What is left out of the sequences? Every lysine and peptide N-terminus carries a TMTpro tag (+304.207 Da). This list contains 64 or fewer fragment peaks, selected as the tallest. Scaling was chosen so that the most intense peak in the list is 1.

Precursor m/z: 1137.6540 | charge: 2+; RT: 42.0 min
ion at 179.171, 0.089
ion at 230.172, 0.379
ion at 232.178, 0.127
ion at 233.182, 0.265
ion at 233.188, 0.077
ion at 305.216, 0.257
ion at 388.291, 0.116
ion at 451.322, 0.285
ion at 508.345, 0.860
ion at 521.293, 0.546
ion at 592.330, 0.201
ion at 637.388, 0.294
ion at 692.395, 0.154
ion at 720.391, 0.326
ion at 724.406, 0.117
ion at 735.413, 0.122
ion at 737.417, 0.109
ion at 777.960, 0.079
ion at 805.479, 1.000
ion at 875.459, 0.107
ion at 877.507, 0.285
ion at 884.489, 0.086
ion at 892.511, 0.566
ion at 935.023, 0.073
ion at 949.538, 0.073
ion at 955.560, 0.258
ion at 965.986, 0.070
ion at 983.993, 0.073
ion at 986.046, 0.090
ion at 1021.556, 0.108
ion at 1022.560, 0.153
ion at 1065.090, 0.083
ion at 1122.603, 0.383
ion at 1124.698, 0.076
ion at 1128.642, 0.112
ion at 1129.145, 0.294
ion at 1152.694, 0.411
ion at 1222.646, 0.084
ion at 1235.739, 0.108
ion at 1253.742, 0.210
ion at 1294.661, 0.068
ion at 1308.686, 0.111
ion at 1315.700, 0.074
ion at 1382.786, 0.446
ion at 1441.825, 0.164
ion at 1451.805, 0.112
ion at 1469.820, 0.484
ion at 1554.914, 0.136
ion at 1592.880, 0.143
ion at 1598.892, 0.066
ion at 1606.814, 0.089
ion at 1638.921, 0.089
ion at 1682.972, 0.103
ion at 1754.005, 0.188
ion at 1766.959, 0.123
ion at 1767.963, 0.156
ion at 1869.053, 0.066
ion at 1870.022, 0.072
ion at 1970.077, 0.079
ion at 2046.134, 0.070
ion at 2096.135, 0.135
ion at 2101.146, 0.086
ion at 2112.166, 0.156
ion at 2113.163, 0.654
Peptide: TDAQKTESPAEGK [confident, 99%]
Mods: only the fixed ones
Monoisotopic mass: 2273.2685 Da
Explained intensity: 68%
Backbone bonds with an ion: 11 of 12
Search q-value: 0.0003
Ion assignments:
305.216,tag ion
451.322,y1
508.345,y2
521.293,b2
592.330,b3
637.388,y3
692.395,a4
720.391,b4
735.413,b8^2+
777.960,y9^2+
805.479,y5
875.459,b11-NH3^2+
877.507,y11^2+
892.511,y6
935.023,y12^2+
1021.556,y7
1122.603,y8
1124.698,a5
1128.642,prec-H2O^2+
1129.145,prec-NH3^2+
1152.694,b5
1235.739,b6-H2O
1253.742,b6
1382.786,b7
1441.825,a8
1451.805,b8-H2O
1469.820,b8
1554.914,y9
1682.972,y10
1754.005,y11
1766.959,b11
1767.963,b11 isotope

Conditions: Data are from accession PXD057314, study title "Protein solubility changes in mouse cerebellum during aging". The sample under study is from Mus musculus. Sample conditions: run type: fraction series; material: cerebellum; fraction: 64. Proteins were cut into peptides with trypsin. Which instrument and fragmentation? Orbitrap Exploris 480 and HCD.